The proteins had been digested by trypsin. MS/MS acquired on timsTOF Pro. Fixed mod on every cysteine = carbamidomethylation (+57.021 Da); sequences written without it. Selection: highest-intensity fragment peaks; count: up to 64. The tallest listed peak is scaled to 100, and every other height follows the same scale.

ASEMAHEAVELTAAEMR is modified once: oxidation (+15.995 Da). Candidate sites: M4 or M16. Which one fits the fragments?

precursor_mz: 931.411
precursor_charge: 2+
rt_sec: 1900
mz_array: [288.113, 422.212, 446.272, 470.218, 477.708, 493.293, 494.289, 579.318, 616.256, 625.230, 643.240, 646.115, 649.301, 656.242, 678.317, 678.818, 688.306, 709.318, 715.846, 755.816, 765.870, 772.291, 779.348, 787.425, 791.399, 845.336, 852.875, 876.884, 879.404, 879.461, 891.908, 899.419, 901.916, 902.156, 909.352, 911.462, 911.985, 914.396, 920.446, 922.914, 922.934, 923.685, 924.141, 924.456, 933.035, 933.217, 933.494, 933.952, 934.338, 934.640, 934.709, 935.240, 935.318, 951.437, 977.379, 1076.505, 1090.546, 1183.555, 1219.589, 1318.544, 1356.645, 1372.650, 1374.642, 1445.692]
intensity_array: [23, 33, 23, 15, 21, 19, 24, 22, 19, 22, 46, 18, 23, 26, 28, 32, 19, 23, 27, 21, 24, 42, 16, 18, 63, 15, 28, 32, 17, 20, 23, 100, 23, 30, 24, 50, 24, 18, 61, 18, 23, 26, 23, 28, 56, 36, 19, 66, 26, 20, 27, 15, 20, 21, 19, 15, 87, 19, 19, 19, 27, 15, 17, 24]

y7 at 791.399, y8 at 920.446 and y10 at 1090.546 will fit M4 but will not fit M16. The modification is located at M4, i.e. ASEM(ox)AHEAVELTAAEMR.

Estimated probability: 0.99
Explained peaks:
899.42 precursor-CH4SO 2+
1090.55 y10
791.40 y7
920.45 y8
643.24 b6
772.29 b7
678.82 y12 2+
678.32 y6
1356.65 y12
288.11 b3
625.23 b6-H2O
1219.59 y11
922.91 precursor-NH3 2+
779.35 y14-NH3 2+